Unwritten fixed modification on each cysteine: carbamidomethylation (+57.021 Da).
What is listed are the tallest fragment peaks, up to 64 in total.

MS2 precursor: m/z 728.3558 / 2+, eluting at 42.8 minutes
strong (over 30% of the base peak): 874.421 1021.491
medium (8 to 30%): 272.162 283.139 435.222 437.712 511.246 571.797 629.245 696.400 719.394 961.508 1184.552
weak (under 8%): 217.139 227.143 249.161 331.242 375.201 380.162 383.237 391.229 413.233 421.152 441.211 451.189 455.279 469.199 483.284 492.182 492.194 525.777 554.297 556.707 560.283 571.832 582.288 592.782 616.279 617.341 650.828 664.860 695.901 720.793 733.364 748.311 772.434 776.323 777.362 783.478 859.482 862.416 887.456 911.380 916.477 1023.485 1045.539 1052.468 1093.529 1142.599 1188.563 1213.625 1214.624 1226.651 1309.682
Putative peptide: SAIYFPCYAHVK [very strong, 99%]
Mods: only the fixed ones; Formula: C69H98N16O17S; Theoretical neutral mass: 1454.7017 Da; Matched intensity: 50%; Bond coverage: 6 of 11; Protein: Electrogenic aspartate/glutamate antiporter SLC25A13, mitochondrial (SLC25A13, Q9UJS0); Taxon: Homo sapiens; Cleavage: one end was not made by the enzyme
Peak assignments: y7 (874.421); y8 (1021.491); y9 (1184.552); b4 (435.222); y7++ (437.712); y8++ (511.246); b3 (272.162); internal PCYAH (629.245); y9++ (592.782); y6 (777.362); y3 (383.237); internal PCY (421.152); b5 (582.288); a5 (554.297); y5 (617.341)

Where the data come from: The sample material stems from Homo sapiens. Experimental condition: material: esophagogastric junction tissue. Proteolytic enzyme: trypsin. Tandem mass spectra were obtained on autoflex.